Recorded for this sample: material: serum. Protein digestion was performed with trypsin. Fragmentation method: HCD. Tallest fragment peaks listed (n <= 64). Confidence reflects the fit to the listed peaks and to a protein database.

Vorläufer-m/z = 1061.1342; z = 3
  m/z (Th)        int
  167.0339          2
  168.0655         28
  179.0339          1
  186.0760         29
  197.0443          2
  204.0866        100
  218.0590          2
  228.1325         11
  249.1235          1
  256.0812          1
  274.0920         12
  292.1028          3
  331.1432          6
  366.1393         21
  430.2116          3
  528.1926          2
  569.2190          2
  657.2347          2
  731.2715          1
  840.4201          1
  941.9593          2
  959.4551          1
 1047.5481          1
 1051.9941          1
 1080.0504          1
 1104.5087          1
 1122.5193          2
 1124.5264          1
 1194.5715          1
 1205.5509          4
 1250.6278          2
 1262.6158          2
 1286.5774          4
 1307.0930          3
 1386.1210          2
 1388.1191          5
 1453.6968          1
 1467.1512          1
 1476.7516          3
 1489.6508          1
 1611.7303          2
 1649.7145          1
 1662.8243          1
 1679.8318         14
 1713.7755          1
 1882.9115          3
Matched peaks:
ion	m/z
HexNAc-2H2O	168.0655
HexNAc-H2O	186.0760
HexNAc	204.0866
b2+	218.0590
b3+	331.1432
HexHexNAc	366.1393
b4+	430.2116
Hex2HexNAc	528.1926
Y1++	840.4201
Y2++	941.9593
y9+	1047.5481
Y0+	1476.7516
Y1+	1679.8318
Y2+	1882.9115
Likeliest peptide: C(cam)GLVPVLAENYNK plus an N-glycan near 1705 Da; its composition is open
ID confidence: 90%